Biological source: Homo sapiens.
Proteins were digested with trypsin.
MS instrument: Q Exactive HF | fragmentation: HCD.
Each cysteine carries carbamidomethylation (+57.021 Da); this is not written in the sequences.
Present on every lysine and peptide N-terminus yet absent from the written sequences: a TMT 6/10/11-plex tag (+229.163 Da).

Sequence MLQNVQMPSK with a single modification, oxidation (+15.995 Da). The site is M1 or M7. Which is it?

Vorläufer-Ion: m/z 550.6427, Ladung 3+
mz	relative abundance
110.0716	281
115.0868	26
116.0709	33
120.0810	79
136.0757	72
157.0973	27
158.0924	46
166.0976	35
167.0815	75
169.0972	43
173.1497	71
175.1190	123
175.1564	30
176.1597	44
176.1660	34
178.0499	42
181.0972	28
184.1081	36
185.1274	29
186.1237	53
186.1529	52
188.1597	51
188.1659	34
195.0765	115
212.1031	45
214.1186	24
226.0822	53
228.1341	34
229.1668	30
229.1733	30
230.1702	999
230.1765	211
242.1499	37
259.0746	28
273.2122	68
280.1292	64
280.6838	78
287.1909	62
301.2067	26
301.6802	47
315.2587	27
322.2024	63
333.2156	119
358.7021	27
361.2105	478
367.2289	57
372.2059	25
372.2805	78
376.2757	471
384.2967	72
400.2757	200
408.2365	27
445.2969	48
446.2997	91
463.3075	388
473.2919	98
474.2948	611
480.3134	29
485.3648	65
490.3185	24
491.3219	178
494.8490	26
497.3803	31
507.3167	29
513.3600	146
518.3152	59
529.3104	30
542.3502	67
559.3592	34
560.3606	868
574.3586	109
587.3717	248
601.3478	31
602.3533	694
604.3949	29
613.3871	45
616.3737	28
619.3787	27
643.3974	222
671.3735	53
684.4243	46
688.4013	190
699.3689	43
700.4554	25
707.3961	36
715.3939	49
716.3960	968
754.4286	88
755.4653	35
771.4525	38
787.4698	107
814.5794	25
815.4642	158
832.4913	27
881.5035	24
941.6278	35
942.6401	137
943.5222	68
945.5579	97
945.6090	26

Take b2 at 474.2948, b3 at 602.3533 and b4 at 716.3960: this evidence fits M7 and not M1. The site is M7, and the peptide is written MLQNVQM(ox)PSK.

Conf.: near certain
Labelled peaks:
186.1237,int NV-CO
214.1186,int NV
228.1341,int VQ
230.1702,tag ion
242.1499,int LQ
280.6838,y3++
333.2156,a1
361.2105,b1
376.2757,y1
445.2969,y2-H2O
446.2997,a2
463.3075,y2
474.2948,b2
529.3104,precursor-CH4SO+++
542.3502,y3-H2O
560.3606,y3
574.3586,a3
602.3533,b3
643.3974,y4-CH4SO
688.4013,a4
699.3689,b4-NH3
707.3961,y4
716.3960,b4
771.4525,y5-CH4SO
787.4698,a5
815.4642,b5
943.5222,b6